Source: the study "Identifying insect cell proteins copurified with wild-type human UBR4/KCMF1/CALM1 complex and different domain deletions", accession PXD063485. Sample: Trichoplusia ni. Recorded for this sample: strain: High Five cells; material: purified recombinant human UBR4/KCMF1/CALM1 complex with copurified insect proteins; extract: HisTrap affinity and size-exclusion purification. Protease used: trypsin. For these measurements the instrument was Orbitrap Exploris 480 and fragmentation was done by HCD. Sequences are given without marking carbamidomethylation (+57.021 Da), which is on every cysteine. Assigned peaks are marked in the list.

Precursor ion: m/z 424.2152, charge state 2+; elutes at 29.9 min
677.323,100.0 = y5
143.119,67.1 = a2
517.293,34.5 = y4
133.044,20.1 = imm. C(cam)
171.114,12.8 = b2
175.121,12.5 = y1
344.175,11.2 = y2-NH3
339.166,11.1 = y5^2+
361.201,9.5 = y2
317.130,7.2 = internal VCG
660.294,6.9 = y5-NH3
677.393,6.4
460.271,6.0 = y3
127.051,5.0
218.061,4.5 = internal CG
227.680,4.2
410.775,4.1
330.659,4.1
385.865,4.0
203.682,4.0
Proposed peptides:
#1 AVCGVWR 99%
Monoisotopic mass: 846.4170 Da
Explained intensity: 91%